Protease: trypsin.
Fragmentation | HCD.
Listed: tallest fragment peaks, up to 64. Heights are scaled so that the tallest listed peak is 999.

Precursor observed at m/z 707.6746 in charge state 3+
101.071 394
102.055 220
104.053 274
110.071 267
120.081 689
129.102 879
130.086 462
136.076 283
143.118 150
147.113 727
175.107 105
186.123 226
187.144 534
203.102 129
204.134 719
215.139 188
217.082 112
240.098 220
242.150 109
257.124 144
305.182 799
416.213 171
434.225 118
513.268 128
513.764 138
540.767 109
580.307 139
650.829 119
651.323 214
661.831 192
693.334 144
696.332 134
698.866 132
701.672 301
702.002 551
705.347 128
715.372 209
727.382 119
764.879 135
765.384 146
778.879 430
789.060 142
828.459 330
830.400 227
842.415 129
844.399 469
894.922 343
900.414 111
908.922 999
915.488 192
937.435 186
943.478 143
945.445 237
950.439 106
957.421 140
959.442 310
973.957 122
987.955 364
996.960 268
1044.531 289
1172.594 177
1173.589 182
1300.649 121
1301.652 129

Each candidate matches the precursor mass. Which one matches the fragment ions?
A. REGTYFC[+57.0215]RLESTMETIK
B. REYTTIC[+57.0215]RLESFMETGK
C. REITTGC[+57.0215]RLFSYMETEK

Option B.

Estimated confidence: almost certain
Interpreted peaks: 147.113 y1, 204.134 y2, 305.182 y3, 434.225 y4, 540.767 b8 2+, 661.831 b10 2+, 705.347 b11 2+, 778.879 b12 2+, 844.399 b13 2+, 908.922 b14 2+, 959.442 b15 2+, 987.955 b16 2+, 129.102 y1-H2O, 130.086 y1-NH3, 186.123 y2-H2O, 416.213 y4-H2O, 973.957 y16-H2O 2+, 900.414 b14-NH3 2+, 950.439 b15-H2O 2+, 701.672 p-H2O 3+, 702.002 p-NH3 3+, 175.107 TT-CO internal, 187.144 TI-CO internal, 203.102 TT internal, 215.139 TI internal, 217.082 ES internal, 102.055 imm E, 104.053 imm M, 120.081 imm F, 136.076 imm Y